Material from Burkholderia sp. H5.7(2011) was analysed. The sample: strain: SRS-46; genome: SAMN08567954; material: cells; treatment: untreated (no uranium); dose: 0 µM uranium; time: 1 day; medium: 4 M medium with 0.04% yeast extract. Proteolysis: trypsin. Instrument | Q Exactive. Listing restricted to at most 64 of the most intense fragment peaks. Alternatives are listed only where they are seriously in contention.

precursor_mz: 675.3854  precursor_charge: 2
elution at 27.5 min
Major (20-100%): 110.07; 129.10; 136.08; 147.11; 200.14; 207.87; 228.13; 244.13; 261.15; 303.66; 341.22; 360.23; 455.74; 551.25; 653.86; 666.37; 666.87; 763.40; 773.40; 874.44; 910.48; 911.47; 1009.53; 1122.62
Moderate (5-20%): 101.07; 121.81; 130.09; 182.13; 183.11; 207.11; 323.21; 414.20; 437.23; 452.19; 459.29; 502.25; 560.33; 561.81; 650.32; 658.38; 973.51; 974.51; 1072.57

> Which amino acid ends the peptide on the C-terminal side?
Residue: lysine (K).

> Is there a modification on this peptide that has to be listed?
No.

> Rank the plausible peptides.
QVLVHDAQVVNK [very strong]

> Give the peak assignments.
666.87: precursor-NH3²⁺, 261.15: y2, 147.11: y1, 910.48: y8, 129.10: y1-H2O, 228.13: b2, 200.14: a2, 341.22: b3, 110.07: imm(H), 666.37: precursor-H2O²⁺, 455.74: y8²⁺, 360.23: y3, 773.40: y7, 1122.62: y10, 874.44: b8-NH3, 1009.53: y9, 244.13: y2-NH3, 763.40: b7, 658.38: y6, 973.51: b9-NH3, 130.09: y1-NH3, 101.07: a1, 560.33: b5-NH3, 561.81: y10²⁺, 414.20: internal DAQV, 1072.57: b10-NH3, 437.23: b8-H2O²⁺, 323.21: b3-H2O, 459.29: y4, 452.19: internal HDAQ